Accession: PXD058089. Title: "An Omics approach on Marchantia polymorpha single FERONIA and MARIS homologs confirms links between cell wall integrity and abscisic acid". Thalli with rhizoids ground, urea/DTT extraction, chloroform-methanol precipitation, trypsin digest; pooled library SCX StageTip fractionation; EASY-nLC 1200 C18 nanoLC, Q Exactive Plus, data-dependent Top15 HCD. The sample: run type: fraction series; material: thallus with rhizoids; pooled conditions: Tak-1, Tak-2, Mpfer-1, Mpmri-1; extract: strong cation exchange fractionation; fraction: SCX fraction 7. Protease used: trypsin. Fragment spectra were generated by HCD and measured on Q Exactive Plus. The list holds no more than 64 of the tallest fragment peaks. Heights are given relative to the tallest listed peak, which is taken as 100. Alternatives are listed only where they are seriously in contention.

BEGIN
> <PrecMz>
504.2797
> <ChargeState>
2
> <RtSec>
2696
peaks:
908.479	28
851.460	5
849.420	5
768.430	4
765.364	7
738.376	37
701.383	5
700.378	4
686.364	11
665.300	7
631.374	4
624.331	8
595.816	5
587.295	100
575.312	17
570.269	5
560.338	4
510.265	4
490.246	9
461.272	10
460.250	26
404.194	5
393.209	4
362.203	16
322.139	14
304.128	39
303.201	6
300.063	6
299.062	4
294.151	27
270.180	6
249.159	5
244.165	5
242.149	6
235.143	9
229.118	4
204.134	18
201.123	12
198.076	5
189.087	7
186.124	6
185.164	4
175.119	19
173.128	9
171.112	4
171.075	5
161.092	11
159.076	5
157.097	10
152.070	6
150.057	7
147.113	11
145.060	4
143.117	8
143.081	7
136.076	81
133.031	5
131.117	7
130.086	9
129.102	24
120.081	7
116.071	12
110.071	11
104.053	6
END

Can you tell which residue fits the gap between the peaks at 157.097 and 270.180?
They sit 113.083 apart, and that matches leucine or isoleucine (L/I) (residue mass 113.084).

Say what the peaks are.
* 129.10 = a2
* 130.09 = y1-NH3
* 136.08 = immonium Y
* 147.11 = y1
* 157.10 = b2
* 186.12 = y2-H2O
* 204.13 = y2
* 270.18 = b3
* 362.20 = y4
* 461.27 = y5
* 575.31 = y6
* 738.38 = y7
* 851.46 = y8
* 908.48 = y9

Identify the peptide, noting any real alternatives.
{"VGIYNVGTGK": "near certain, 99%"}

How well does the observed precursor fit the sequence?
The error is +0.1 ppm, given a calculated m/z of 504.2796.

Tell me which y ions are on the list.
y1, y2, y4, y5, y6, y7, y8 and y9.

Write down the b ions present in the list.
b2 and b3.